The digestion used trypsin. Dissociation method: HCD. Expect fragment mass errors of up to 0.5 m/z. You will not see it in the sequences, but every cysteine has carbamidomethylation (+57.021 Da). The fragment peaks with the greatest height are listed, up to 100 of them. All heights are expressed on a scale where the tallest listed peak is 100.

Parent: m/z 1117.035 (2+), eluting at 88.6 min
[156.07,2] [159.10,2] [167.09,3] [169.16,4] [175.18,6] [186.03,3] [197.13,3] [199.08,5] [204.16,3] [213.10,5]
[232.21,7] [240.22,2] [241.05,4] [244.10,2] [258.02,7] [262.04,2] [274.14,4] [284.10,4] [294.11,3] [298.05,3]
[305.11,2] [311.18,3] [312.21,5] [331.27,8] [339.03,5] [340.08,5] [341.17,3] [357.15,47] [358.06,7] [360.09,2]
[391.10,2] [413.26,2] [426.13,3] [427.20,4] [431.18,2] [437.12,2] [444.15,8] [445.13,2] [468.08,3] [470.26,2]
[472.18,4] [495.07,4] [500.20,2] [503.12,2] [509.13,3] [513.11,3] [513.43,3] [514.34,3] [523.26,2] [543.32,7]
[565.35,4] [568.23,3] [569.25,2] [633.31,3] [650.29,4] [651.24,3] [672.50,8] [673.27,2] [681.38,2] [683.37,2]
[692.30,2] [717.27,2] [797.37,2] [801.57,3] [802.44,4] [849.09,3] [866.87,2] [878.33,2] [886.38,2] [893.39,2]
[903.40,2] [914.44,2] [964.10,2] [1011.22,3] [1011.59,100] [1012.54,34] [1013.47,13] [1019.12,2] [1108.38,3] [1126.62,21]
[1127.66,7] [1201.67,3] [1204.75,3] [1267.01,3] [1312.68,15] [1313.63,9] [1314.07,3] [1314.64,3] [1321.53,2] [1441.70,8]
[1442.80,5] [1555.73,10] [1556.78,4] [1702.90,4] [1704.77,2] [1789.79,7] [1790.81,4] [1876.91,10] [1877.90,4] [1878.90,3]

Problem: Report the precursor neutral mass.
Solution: Neutral mass = 2 × (m/z − 1.00728) = 2232.055 Da.

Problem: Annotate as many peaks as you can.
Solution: 159.10 [W immonium], 175.18 [y1], 232.21 [y2], 240.22 [b2-H2O], 258.02 [b2], 331.27 [y3], 357.15 [b3], 358.06 [b3 iso1], 426.13 [b4-H2O], 444.15 [b4], 445.13 [b4 iso1], 513.11 [b5-H2O], 543.32 [y5], 650.29 [a6], 672.50 [y6], 801.57 [y7], 893.39 [a8], 903.40 [b8-H2O], 914.44 [y8], 1011.59 [y9], 1012.54 [y9 iso1], 1126.62 [y10], 1127.66 [y10 iso1], 1312.68 [y11], 1313.63 [y11 iso1], 1441.70 [y12], 1442.80 [y12 iso1], 1555.73 [y13], 1556.78 [y13 iso1], 1702.90 [y14], 1876.91 [y16], 1877.90 [y16 iso1]

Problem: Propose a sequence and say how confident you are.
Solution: CPVSSFNEWDPLEEVIVGR
How sure: 98%

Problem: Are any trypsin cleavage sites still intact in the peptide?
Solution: Count: 0.

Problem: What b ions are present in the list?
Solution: b2, b3 and b4.